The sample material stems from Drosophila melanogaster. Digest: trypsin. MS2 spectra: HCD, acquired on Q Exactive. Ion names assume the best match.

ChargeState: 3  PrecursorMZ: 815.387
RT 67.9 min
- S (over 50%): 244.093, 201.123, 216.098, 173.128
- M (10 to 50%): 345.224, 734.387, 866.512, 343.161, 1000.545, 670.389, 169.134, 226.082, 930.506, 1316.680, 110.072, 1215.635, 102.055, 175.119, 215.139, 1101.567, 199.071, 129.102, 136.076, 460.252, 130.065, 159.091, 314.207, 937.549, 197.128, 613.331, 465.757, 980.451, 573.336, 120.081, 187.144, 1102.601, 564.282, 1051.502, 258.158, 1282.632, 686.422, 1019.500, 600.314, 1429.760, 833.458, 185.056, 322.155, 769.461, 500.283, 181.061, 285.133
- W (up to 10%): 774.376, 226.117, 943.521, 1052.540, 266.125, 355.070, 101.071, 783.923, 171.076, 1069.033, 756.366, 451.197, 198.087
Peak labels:
  175.119 y1
  322.155 y2
  451.197 y3
  564.282 y4
  734.387 y6
  833.458 y7
  930.506 y8
  465.757 y8 2+
  1051.502 y18 2+
  244.093 b2
  343.161 b3
  258.158 y2-CH4SO
  500.283 y4-CH4SO
  670.389 y6-CH4SO
  769.461 y7-CH4SO
  866.512 y8-CH4SO
  937.549 y9-CH4SO
  1282.632 y12-CH4SO
  1019.500 y18-CH4SO 2+
  226.082 b2-H2O
  216.098 a2
  314.207 int. VTL
  101.071 Imm-Q
  102.055 Imm-E
  110.072 Imm-H
  120.081 Imm-F
Possible identities:
  NEVTLEFHQN[Deamidated]DDAPVGLLEM[Oxidation]R (confidence 0.70)
  NEVTLEFHQ[Deamidated]NDDAPVGLLEM[Oxidation]R (confidence 0.05)
  other (confidence 0.25)
Precursor neutral mass: 2443.139 Da